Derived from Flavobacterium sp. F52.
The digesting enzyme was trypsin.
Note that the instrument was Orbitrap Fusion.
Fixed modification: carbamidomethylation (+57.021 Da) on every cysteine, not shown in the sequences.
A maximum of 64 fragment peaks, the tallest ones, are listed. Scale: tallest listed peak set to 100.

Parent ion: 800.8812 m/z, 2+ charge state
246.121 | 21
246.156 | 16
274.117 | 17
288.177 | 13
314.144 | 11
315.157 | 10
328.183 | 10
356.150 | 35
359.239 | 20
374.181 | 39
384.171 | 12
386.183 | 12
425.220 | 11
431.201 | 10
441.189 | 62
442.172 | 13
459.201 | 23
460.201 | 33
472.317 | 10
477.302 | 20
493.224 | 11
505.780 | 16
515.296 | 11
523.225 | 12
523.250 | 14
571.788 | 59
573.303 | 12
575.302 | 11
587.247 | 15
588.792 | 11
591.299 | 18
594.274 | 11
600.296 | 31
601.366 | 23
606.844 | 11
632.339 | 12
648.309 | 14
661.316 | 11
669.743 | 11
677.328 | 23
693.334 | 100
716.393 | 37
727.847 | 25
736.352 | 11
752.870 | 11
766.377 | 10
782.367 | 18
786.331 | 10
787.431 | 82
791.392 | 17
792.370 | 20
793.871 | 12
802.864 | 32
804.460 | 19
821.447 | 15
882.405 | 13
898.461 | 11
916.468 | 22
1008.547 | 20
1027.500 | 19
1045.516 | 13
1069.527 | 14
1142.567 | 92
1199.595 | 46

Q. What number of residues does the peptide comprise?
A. Number of residues: 15.

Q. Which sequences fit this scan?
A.
#1 AGSWGPEEADELLAR (0.99)

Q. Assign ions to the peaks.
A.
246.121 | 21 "internal-SW-CO"
246.156 | 16 "y(2)"
274.117 | 17 "internal-SW"
288.177 | 13 "?"
314.144 | 11 "?"
315.157 | 10 "?"
328.183 | 10 "?"
356.150 | 35 "?"
359.239 | 20 "y(3)"
374.181 | 39 "?"
384.171 | 12 "b(4)-H2O"
386.183 | 12 "?"
425.220 | 11 "?"
431.201 | 10 "a(5)"
441.189 | 62 "b(5)-H2O"
442.172 | 13 "?"
459.201 | 23 "b(5)"
460.201 | 33 "?"
472.317 | 10 "y(4)"
477.302 | 20 "?"
493.224 | 11 "?"
505.780 | 16 "?"
515.296 | 11 "?"
523.225 | 12 "?"
523.250 | 14 "?"
571.788 | 59 "y(10)^2"
573.303 | 12 "?"
575.302 | 11 "?"
587.247 | 15 "?"
588.792 | 11 "?"
591.299 | 18 "y(11)-H2O^2"
594.274 | 11 "?"
600.296 | 31 "y(11)^2"
601.366 | 23 "y(5)"
606.844 | 11 "?"
632.339 | 12 "?"
648.309 | 14 "?"
661.316 | 11 "?"
669.743 | 11 "?"
677.328 | 23 "?"
693.334 | 100 "y(12)^2"
716.393 | 37 "y(6)"
727.847 | 25 "y(13)-H2O^2"
736.352 | 11 "?"
752.870 | 11 "?"
766.377 | 10 "?"
782.367 | 18 "?"
786.331 | 10 "?"
787.431 | 82 "y(7)"
791.392 | 17 "?"
792.370 | 20 "precursor-NH3^2"
793.871 | 12 "?"
802.864 | 32 "?"
804.460 | 19 "?"
821.447 | 15 "?"
882.405 | 13 "?"
898.461 | 11 "y(8)-H2O"
916.468 | 22 "y(8)"
1008.547 | 20 "?"
1027.500 | 19 "y(9)-H2O"
1045.516 | 13 "y(9)"
1069.527 | 14 "?"
1142.567 | 92 "y(10)"
1199.595 | 46 "y(11)"

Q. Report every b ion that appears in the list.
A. b5.

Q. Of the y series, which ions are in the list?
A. y2, y3, y4, y5, y6, y7, y8, y9, y10, y11 and y12.

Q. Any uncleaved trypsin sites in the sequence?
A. None.

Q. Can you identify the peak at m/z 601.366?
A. That's y(5) at m/z 601.366, in other words the last 5 residues (ELLAR), charge 1+.